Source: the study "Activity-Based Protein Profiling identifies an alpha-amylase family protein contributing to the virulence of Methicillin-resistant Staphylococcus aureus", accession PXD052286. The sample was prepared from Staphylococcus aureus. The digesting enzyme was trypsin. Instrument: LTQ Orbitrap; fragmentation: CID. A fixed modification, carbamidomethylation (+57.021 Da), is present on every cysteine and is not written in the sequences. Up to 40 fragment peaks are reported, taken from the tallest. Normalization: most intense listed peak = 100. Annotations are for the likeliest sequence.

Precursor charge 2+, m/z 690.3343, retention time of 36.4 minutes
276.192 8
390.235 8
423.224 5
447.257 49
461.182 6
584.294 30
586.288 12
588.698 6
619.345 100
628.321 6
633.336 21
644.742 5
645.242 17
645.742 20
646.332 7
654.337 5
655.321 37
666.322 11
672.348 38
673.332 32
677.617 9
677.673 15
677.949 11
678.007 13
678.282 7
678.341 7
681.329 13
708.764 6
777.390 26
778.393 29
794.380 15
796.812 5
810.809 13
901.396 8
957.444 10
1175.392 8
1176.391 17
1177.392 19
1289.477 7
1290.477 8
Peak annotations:
mz,ion
423.224,b4
584.294,y9²⁺
586.288,b5
666.322,y5
681.329,precursor-H2O²⁺
794.380,y6
957.444,y7
First choice: [Gln->pyro-Glu]-QTPLYQNYVDR - 90%
Modifications: cyclisation to pyroglutamate on the N-terminus
Formula: C62H90N16O20
Calculated mass: 1378.6517 Da
Mass error: +1.7 ppm
Explained intensity: 14%
Bonds covered: 4 of 10
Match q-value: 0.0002
Protein match: Aminomethyltransferase (gcvT, P64224)
Organism: Staphylococcus aureus
Observed mass: 1378.654 Da